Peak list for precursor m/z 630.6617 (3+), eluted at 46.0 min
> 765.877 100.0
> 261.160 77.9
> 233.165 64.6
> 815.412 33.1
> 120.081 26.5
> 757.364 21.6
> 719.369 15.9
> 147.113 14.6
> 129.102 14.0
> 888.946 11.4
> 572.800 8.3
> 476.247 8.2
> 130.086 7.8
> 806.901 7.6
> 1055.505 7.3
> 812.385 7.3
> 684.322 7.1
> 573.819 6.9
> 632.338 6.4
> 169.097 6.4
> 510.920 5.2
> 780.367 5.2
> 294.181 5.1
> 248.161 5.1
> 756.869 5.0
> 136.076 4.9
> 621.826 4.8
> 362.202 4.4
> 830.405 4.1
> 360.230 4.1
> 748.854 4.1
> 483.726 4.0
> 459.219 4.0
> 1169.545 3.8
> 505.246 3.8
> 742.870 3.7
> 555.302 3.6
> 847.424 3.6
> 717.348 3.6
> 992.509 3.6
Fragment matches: 120.08 [immonium F]; 129.10 [y1-H2O]; 130.09 [y1-NH3]; 147.11 [y1]; 169.10 [int(PA)]; 233.17 [a2]; 248.16 [y2]; 261.16 [b2]; 360.23 [b3]; 362.20 [y3]; 459.22 [y4-NH3]; 476.25 [y4]; 510.92 [y14(3+)]; 632.34 [y6]; 684.32 [int(PARNNM)]; 717.35 [y13(2+)]; 719.37 [y7]; 756.87 [y14-H2O(2+)]; 757.36 [y14-NH3(2+)]; 765.88 [y14(2+)]; 806.90 [y15-NH3(2+)]; 815.41 [y15(2+)]; 830.41 [y8-NH3]; 847.42 [y8]; 888.95 [y16(2+)]
Best candidate: IFVPARNNMQSGVNNTK (99%)
Theoretical neutral mass: 1888.9578 Da; Matched intensity: 86%; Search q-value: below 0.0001

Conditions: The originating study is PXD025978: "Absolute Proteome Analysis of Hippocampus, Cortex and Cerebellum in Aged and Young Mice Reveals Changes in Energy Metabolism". Source organism: Mus musculus. Sample details: strain: C57BL/10J; extract: SDS lysate, MED FASP LysC and trypsin digest. Enzyme: trypsin. Run on Q Exactive HF, fragmented with HCD.